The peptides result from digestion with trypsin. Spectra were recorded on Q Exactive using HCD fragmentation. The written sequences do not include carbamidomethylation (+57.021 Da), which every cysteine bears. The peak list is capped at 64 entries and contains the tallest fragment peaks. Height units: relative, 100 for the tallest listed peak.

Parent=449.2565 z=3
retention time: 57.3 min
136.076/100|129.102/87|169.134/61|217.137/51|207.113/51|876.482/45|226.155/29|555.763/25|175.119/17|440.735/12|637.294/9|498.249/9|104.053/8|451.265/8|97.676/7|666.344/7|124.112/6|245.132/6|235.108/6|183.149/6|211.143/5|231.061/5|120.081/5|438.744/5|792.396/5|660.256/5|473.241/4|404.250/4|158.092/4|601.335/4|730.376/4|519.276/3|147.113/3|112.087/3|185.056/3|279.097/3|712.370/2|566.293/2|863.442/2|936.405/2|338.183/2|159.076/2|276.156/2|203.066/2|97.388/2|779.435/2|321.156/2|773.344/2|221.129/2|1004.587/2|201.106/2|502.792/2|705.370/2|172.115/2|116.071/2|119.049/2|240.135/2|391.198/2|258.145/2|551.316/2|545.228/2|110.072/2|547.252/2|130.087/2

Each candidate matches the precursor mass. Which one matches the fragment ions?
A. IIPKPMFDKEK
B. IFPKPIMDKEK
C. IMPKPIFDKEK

C.

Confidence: very high, 99%
Fragment annotation: y1 at 147.113, y2 at 276.156, y3 at 404.250, y4 at 519.276, y5 at 666.344, y6 at 779.435, y7 at 876.482, y7^2 at 438.744, y8 at 1004.587, y8^2 at 502.792, y9^2 at 551.316, b2 at 245.132, y1-18 at 129.102, y1-17 at 130.087, y2-18 at 258.145, a2 at 217.137, internal FDK at 391.198, internal PIFD at 473.241, internal PIFDK at 601.335, internal PIFDKE at 730.376, Imm-M at 104.053, Imm-F at 120.081